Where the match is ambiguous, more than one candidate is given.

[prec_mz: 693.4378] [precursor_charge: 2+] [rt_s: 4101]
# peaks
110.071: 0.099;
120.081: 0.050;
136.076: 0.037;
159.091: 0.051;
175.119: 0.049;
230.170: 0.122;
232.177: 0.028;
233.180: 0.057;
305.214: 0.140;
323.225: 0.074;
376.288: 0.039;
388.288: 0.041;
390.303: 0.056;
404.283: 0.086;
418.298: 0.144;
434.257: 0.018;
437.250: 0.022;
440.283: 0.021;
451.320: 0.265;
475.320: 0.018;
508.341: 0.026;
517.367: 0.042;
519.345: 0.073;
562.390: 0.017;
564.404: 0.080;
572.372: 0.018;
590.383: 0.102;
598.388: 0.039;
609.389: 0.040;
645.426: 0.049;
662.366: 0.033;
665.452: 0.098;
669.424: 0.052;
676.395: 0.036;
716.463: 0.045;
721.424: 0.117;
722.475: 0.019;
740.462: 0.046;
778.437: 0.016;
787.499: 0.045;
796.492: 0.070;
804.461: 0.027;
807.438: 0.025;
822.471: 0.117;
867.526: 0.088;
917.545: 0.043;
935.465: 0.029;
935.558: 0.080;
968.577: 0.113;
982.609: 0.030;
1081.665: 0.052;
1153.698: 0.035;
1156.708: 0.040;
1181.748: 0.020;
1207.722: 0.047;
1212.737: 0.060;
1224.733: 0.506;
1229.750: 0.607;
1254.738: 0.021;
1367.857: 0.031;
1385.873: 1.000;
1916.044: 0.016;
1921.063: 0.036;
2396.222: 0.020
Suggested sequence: [TMTpro]-LTAMTLK[TMTpro]
Posterior probability: 99%
Formula: C50[13C]14H114N10[15N]4O16S | Calculated mass: 1384.8609 Da | Precursor mass error: +0.1 ppm | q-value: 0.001 | Protein match: Nocturnin (Noct, Q9ET55) | Residues: 252-258 | Neutral mass: 1384.861 Da | Order not fixed by the main ion series: none
Peaks accounted for: whole tag = 305.214; a1 = 390.303; b1 = 418.298; y1 = 451.320; b2 = 519.345; a3 = 562.390; y2 = 564.404; b3-18 = 572.372; b3 = 590.383; y3 = 665.452; b4 = 721.424; y4 = 796.492; b5-18 = 804.461; b5 = 822.471; y5 = 867.526; b6-18 = 917.545; b6 = 935.558; y6 = 968.577; precursor = 1385.873

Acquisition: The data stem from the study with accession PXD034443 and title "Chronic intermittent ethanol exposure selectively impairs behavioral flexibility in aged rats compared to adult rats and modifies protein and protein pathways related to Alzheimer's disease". The material is from Rattus norvegicus. Conditions of this sample: material: hippocampus; time: young adult (8 weeks old at start); tmt mix: ethanol gavage and water gavage rats; fraction: 21. Proteolytic enzyme: trypsin. Acquisition instrument: Q Exactive HF.